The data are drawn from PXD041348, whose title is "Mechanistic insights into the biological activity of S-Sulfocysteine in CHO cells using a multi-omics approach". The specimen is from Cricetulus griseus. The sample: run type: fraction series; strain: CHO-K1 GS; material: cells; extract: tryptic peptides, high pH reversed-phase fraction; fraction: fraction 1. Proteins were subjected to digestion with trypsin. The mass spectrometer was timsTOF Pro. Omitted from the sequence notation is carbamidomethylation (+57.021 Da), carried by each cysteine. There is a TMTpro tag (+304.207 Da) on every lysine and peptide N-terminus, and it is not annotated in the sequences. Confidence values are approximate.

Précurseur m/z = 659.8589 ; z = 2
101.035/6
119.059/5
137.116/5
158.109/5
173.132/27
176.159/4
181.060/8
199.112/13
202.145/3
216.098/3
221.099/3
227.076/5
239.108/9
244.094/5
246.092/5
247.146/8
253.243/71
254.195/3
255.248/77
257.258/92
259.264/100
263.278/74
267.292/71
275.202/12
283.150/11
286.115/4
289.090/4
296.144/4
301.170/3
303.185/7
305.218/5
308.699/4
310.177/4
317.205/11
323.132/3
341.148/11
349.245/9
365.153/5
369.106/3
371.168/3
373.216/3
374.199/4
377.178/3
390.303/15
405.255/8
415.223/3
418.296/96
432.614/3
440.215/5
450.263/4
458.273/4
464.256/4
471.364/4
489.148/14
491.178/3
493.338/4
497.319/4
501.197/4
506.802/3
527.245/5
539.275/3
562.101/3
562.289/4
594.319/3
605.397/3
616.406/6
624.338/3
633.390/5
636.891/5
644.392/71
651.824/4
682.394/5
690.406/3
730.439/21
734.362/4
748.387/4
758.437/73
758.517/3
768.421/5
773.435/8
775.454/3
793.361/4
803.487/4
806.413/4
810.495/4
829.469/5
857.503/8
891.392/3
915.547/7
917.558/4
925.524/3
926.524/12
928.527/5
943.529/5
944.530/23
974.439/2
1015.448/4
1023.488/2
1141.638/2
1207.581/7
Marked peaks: 418.296: b1 +I, 644.392: b3 +PE, 758.437: b4 +N, 857.503: b5 +V, 944.530: b6 +S, 244.094: y2-H2O, 926.524: b6-H2O, 390.303: a1, 616.406: a3, 730.439: a4, 440.215: int PENV, 527.245: int PENVS
Suggested sequence: IPENVSLQD, probability 90%
Theoretical neutral mass: 1317.7101 Da
Mass error: -5.2 ppm
Share of listed intensity explained: 27%
Bond coverage: 5 of 8
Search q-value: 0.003
Termini: one end was not made by the enzyme